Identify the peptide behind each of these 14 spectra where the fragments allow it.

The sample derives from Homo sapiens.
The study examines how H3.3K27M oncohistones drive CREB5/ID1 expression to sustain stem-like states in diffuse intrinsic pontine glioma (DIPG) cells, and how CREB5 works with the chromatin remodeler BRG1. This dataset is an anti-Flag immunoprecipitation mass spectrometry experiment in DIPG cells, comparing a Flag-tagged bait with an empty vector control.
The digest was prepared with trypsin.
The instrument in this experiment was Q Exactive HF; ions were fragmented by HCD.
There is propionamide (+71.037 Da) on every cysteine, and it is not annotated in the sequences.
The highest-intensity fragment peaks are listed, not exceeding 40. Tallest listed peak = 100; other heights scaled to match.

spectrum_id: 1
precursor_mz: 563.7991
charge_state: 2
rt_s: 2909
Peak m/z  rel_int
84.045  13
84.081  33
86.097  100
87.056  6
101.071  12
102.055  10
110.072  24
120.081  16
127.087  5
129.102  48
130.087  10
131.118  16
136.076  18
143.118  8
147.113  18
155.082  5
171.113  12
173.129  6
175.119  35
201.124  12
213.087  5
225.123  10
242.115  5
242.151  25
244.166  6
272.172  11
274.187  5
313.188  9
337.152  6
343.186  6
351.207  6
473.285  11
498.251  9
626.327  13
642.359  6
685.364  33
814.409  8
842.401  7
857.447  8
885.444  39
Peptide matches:
- IQAEPDNLAR [very strong]
Assignments:
imm. E-H2O: 84.045
imm. L/I: 86.097
imm. N: 87.056
imm. Q: 101.071
imm. E: 102.055
y(1): 175.119
internal-PD: 213.087
b(2)-NH3: 225.123
b(2): 242.151
b(3): 313.188
y(6) 2+: 343.186
y(4): 473.285
y(9)-H2O 2+: 498.251
y(6): 685.364
y(7): 814.409
y(8): 885.444

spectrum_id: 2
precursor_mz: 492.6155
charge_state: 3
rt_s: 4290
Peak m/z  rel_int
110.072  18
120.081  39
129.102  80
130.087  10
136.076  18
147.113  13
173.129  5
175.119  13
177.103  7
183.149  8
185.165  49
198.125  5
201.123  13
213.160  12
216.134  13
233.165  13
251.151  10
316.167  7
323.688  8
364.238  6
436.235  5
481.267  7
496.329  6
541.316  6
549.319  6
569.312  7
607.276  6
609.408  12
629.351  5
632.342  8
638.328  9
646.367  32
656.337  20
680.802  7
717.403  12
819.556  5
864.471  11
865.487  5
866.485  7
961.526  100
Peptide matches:
- IVSSKPFAPLNFR [very strong]
Assignments:
imm. F: 120.081
y(1): 175.119
a(2): 185.165
internal-SK-H2O: 198.125
b(2): 213.160
internal-SK: 216.134
internal-PFA: 316.167
y(5) 2+: 323.688
y(3): 436.235
y(8) 2+: 481.267
y(4): 549.319
y(11) 2+: 632.342
y(5): 646.367
y(6): 717.403
y(7): 864.471
y(8): 961.526

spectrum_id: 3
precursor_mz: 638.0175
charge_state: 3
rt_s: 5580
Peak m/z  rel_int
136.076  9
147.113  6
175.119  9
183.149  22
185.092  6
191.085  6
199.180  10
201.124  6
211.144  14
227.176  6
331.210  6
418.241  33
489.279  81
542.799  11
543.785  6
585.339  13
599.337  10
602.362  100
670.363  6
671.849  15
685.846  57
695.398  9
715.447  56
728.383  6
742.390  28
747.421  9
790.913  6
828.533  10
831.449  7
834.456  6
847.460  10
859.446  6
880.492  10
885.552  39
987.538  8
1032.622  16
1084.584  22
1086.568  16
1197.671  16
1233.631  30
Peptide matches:
- RPLIFDTNEFHIPLVT [strong]
Assignments:
b(3)-H2O 2+: 175.119
y(2)-H2O: 201.124
y(6)-H2O 2+: 331.210
b(9) 2+: 543.785
b(11) 2+: 685.846
b(12) 2+: 742.390
b(13) 2+: 790.913
b(14) 2+: 847.460
b(9): 1086.568
b(10): 1233.631

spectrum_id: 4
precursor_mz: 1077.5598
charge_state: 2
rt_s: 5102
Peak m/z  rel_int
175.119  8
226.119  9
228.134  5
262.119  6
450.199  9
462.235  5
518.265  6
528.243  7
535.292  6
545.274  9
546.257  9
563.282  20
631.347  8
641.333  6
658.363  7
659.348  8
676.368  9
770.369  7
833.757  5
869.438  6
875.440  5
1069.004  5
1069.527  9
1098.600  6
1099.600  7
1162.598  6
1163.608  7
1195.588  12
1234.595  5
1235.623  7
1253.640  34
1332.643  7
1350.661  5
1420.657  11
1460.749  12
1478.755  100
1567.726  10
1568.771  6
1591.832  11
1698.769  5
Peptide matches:
- TSFNLLPQPSSIVLEEDHK [strong]
Assignments:
internal-PQ: 226.119
internal-NL: 228.134
internal-FN: 262.119
b(4): 450.199
internal-SFNL: 462.235
y(4): 528.243
a(5): 535.292
b(5)-H2O: 545.274
b(5)-NH3: 546.257
b(5): 563.282
b(6)-H2O: 658.363
b(6): 676.368
y(6): 770.369
y(7): 869.438
y(11)-H2O: 1235.623
y(11): 1253.640
y(13)-H2O: 1460.749
y(13): 1478.755
y(14): 1591.832

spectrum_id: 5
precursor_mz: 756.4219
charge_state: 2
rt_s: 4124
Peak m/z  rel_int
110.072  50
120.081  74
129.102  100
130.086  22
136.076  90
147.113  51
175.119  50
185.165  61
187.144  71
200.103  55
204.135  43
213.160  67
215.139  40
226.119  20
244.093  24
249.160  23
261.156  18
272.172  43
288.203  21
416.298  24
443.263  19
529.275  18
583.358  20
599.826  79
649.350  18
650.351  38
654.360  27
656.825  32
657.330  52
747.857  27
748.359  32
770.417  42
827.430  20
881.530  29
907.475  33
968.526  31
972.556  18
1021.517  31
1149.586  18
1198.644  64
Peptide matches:
- TIECISHIGLAVGK [strong]
- VLTPEEQLADKLR [very weak]
Different peptides fit this precursor.
Assignments, assuming the first:
imm. H: 110.072
y(1)-H2O: 129.102
y(1)-NH3: 130.086
y(1): 147.113
a(2): 187.144
y(2): 204.135
b(2): 215.139
y(12) 2+: 649.350

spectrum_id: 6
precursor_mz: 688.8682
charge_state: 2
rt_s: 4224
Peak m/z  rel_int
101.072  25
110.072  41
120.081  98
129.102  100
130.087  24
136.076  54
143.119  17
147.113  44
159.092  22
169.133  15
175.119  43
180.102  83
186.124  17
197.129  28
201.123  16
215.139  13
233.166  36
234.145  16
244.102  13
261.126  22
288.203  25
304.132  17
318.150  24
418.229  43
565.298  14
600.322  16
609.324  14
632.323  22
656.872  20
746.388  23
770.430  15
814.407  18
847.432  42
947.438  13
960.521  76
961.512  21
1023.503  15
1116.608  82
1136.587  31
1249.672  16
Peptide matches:
- IM[Oxidation]GVLTHLDSFK [very strong]
Assignments:
imm. H: 110.072
imm. F: 120.081
y(1)-H2O: 129.102
y(1)-NH3: 130.087
y(1): 147.113
b(2)-CH4SO: 197.129
internal-LT: 215.139
b(2): 261.126
internal-M[Oxidation]GV: 304.132
b(3): 318.150
y(11)-CH4SO 2+: 600.322
y(5): 609.324
y(11) 2+: 632.323
p-CH4SO 2+: 656.872
y(6): 746.388
y(7): 847.432
y(8): 960.521
y(10): 1116.608

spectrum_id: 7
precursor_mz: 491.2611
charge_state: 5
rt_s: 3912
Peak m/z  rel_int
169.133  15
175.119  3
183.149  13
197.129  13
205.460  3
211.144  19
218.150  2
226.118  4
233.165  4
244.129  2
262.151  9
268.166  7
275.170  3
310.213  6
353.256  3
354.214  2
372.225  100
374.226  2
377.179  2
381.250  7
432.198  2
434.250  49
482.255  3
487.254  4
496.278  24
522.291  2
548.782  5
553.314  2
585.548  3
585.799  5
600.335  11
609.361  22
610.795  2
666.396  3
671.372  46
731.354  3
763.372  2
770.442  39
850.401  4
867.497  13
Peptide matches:
- IFSQRPFDKLEQLSSGNKDSR [strong]
Assignments:
y(1): 175.119
y(6) 3+: 226.118
a(2): 233.165
y(2): 262.151
y(3): 377.179
y(9) 2+: 482.255
y(11) 2+: 610.795
y(7): 763.372
y(8): 850.401

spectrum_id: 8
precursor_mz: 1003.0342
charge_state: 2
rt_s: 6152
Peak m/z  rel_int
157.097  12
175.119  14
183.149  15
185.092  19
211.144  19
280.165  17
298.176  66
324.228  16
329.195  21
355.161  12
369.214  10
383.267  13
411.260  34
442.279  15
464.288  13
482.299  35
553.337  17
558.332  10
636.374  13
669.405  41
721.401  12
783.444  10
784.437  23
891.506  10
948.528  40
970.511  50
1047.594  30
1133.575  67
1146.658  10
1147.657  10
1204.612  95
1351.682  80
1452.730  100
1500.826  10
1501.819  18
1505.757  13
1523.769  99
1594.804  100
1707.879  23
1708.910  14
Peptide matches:
- SPLLAATFAYWDNILGPR [very strong]
Assignments:
a(2): 157.097
y(1): 175.119
internal-PL-CO: 183.149
b(2): 185.092
internal-PL: 211.144
b(3)-H2O: 280.165
b(3): 298.176
internal-PLL: 324.228
y(3): 329.195
a(4): 383.267
b(4): 411.260
y(4): 442.279
b(5)-H2O: 464.288
b(5): 482.299
b(6): 553.337
b(7)-H2O: 636.374
y(6): 669.405
b(8)-H2O: 783.444
y(7): 784.437
y(8): 970.511
y(9): 1133.575
y(10): 1204.612
y(11): 1351.682
y(12): 1452.730
y(13)-H2O: 1505.757
y(13): 1523.769
y(14): 1594.804
y(15): 1707.879

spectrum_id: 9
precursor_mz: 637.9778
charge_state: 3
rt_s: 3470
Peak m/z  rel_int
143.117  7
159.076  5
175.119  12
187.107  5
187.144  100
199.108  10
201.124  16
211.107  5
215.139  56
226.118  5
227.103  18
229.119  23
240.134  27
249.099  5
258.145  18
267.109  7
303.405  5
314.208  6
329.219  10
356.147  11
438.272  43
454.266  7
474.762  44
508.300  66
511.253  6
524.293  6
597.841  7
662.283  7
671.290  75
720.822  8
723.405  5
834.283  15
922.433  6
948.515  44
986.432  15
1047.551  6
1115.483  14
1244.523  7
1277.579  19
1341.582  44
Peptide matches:
- TLVSAVPEESEM[Oxidation]DPHVR [very strong]
Assignments:
internal-SA: 159.076
y(1): 175.119
internal-VS: 187.107
a(2): 187.144
internal-PE-CO: 199.108
b(2): 215.139
internal-PE: 227.103
internal-VSA-H2O: 240.134
internal-VSA: 258.145
b(3): 314.208
internal-PEE: 356.147
b(5)-H2O: 454.266
y(4): 508.300
y(11)-H2O 2+: 662.283
y(11) 2+: 671.290
y(12) 2+: 720.822
y(8)-CH4SO: 922.433
y(8): 986.432
y(9): 1115.483
y(10): 1244.523
y(11)-CH4SO: 1277.579
y(11): 1341.582

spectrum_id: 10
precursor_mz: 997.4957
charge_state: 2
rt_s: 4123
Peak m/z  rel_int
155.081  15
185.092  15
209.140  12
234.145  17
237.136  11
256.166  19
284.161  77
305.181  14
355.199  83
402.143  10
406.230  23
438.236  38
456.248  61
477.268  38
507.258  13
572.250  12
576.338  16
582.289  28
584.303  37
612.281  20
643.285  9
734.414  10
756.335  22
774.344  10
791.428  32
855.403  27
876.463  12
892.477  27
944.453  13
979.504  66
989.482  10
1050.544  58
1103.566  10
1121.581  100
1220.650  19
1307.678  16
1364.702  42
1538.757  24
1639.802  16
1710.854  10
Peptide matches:
- [Acetyl]-AAVATCGSVAASTGSAVATASK [very strong]
Assignments:
b(2): 185.092
y(2): 234.145
a(3): 256.166
b(3): 284.161
y(3): 305.181
b(4): 355.199
y(4): 406.230
b(5)-H2O: 438.236
b(5): 456.248
y(5): 477.268
y(6): 576.338
b(6)-H2O: 612.281
b(8)-H2O: 756.335
b(8): 774.344
y(9): 791.428
b(9)-H2O: 855.403
y(10): 892.477
b(10): 944.453
y(11): 979.504
y(12): 1050.544
y(13)-H2O: 1103.566
y(13): 1121.581
y(14): 1220.650
y(15): 1307.678
y(16): 1364.702
y(17): 1538.757
y(18): 1639.802

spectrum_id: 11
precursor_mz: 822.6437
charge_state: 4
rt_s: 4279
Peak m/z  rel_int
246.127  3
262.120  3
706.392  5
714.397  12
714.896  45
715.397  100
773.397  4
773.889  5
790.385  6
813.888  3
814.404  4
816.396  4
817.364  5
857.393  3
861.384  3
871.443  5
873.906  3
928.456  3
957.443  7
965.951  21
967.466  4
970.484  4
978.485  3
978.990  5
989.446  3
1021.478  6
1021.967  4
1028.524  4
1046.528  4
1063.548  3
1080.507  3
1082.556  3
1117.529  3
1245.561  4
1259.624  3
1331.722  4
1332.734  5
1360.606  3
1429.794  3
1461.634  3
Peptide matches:
- GTPSDGVSLSNLTQPSLTATDQQQQEEHYR [strong]
Assignments:
b(9): 814.404
y(13) 2+: 817.364
y(6): 861.384
y(14) 2+: 873.906
y(16)-NH3 2+: 957.443
y(16) 2+: 965.951
y(7): 989.446
y(17)-NH3 2+: 1021.478
y(18) 2+: 1080.507
y(9): 1245.561
y(10): 1360.606
y(11): 1461.634

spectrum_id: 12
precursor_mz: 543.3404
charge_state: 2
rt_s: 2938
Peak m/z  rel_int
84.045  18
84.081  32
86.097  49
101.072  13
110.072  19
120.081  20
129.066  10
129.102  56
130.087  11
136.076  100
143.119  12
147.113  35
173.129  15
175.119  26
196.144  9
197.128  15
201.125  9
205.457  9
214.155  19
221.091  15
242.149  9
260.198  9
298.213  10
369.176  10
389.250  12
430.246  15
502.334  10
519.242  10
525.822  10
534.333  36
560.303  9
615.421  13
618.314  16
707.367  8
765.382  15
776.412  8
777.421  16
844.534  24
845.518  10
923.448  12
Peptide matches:
- QLTQLINKK [very strong]
Assignments:
imm. Q-NH3: 84.045
imm. K-NH3: 84.081
imm. L/I: 86.097
a(1): 101.072
y(1)-H2O: 129.102
y(1)-NH3: 130.087
y(1): 147.113
a(2): 214.155
b(2): 242.149
y(3): 389.250
y(4): 502.334
p-H2O 2+: 534.333
y(5): 615.421
y(7): 844.534

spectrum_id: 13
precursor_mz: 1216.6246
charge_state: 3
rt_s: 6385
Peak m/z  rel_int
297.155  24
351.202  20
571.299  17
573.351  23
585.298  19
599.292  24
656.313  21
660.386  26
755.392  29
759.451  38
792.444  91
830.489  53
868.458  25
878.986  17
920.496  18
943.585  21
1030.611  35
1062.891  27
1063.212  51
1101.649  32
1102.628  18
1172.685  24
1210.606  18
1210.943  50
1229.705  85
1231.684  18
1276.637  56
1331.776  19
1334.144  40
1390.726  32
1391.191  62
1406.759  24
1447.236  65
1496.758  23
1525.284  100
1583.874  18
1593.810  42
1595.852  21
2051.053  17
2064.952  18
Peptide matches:
- NVTFHGVLLDAFFNESSADWREVWALVQAGIR [strong]
Assignments:
b(3)-H2O: 297.155
a(5): 571.299
b(5): 599.292
b(6): 656.313
b(7): 755.392
y(13) 2+: 792.444
b(8): 868.458
p-H2O 3+: 1210.606
p-NH3 3+: 1210.943
y(22) 2+: 1276.637
y(23) 2+: 1334.144
y(25) 2+: 1447.236
y(26) 2+: 1496.758
y(27) 2+: 1525.284
y(13): 1583.874
y(28) 2+: 1593.810
b(19): 2064.952

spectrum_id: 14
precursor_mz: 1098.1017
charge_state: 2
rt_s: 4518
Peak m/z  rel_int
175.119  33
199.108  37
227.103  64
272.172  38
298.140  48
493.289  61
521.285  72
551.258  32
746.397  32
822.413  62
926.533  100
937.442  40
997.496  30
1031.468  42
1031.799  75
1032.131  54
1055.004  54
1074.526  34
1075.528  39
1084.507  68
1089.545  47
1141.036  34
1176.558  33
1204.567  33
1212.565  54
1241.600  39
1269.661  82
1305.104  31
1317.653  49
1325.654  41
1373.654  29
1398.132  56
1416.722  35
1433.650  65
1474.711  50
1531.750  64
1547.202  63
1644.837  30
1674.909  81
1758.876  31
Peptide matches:
- LAQAHPAGPPTLDPVNDLQLK [weak]
Assignments:
a(5): 493.289
b(5): 521.285
b(8): 746.397
y(8): 926.533
b(13): 1269.661
y(16): 1674.909